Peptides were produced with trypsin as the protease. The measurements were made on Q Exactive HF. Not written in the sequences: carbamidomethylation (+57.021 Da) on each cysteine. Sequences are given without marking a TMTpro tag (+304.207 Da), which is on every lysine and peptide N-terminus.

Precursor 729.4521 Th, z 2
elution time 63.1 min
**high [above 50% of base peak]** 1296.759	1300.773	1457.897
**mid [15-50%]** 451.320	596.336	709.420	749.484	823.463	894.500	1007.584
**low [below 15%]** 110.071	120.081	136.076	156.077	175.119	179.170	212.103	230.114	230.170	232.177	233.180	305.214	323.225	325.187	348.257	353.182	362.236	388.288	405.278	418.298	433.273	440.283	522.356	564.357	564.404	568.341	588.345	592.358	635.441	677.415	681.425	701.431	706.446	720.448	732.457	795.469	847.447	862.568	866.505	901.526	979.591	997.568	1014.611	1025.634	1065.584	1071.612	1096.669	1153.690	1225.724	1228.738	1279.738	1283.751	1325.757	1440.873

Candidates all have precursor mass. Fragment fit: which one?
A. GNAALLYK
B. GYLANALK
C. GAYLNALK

C

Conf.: 0.99
Matched peaks: 451.320 y1, 564.404 y2, 635.441 y3, 749.484 y4, 862.568 y5, 1025.634 y6, 1096.669 y7, 362.236 b1, 433.273 b2, 596.336 b3, 709.420 b4, 823.463 b5, 894.500 b6, 1007.584 b7, 732.457 y4-NH3, 405.278 a2, 568.341 a3, 681.425 a4, 795.469 a5, 866.505 a6, 979.591 a7, 720.448 precursor-H2O++, 1457.897 precursor, 136.076 immonium Y, 305.214 cleaved tag